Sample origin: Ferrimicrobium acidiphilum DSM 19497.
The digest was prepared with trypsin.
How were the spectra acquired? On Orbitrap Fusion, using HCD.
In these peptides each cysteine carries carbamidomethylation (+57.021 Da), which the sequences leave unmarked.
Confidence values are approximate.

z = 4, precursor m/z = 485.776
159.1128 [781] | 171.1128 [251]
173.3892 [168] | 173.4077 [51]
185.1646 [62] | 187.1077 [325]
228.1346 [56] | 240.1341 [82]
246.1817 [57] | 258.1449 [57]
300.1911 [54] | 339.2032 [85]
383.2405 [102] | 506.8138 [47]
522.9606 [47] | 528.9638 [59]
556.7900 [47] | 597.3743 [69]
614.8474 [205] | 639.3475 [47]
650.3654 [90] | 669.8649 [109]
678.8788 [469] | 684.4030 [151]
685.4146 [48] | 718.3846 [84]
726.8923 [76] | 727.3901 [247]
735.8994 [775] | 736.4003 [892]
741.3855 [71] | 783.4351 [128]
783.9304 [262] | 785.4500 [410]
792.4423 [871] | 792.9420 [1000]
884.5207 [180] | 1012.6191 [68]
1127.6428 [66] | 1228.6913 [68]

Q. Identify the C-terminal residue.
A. Lysine, i.e. K.

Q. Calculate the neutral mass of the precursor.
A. The value is 1939.075 Da, the product of (m/z − 1.00728) and 4.

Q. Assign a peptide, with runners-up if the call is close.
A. AVSVINGATDKVTSTLHVK
How sure: 99%

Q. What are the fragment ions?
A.
* 792.9420 = y(15)²⁺ M+1
* 736.4003 = y(14)²⁺ M+1
* 792.4423 = y(15)²⁺
* 159.1128 = int(VS-CO)
* 735.8994 = y(14)²⁺
* 678.8788 = y(13)²⁺
* 785.4500 = y(7)
* 187.1077 = int(VS)
* 783.9304 = y(15)-NH3²⁺
* 171.1128 = b(2)
* 727.3901 = y(14)-NH3²⁺
* 614.8474 = y(11)²⁺
* 884.5207 = y(8)
* 684.4030 = y(6)
* 783.4351 = y(15)-H2O²⁺
* 383.2405 = y(3)
* 650.3654 = y(12)²⁺
* 339.2032 = b(4)-H2O
* 240.1341 = b(3)-H2O
* 726.8923 = y(14)-H2O²⁺
* 597.3743 = y(5)
* 1012.6191 = y(9)
* 1228.6913 = y(11)
* 1127.6428 = y(10)
* 258.1449 = b(3)
* 246.1817 = y(2)
* 228.1346 = int(IN)
* 300.1911 = int(SVI)
* 506.8138 = y(9)²⁺

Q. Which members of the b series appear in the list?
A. b2 and b3.